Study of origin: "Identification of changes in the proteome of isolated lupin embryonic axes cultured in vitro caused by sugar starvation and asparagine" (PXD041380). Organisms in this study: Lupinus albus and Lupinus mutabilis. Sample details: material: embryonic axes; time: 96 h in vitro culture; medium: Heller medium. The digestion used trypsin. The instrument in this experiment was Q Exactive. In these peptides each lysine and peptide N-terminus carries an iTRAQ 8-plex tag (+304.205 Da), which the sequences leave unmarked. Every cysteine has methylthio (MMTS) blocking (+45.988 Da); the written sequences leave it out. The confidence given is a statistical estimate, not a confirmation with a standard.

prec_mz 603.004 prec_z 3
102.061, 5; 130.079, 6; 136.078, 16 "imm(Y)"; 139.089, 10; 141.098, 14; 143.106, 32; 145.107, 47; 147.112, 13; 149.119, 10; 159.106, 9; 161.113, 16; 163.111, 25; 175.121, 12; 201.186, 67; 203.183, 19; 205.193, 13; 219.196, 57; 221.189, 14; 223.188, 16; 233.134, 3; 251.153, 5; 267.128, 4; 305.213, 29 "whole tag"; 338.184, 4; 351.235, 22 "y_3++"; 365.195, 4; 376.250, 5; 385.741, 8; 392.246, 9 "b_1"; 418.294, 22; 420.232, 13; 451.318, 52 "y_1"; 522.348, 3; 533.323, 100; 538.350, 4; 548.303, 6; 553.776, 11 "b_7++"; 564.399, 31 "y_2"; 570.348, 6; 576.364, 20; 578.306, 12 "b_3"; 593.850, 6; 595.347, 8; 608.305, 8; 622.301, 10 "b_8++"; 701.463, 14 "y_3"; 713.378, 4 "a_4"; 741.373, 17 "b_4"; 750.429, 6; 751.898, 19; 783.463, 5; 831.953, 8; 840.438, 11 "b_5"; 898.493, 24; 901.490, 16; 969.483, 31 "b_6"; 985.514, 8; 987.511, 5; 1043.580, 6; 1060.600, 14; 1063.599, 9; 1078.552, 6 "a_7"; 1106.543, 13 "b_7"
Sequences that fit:
* SGEYVEHHLK (secure, 99%)
Molecular formula: C67[13C]14H127N21[15N]2O23
Monoisotopic mass: 1805.9886 Da
Matched intensity: 28%
Cleavages seen: 8 of 9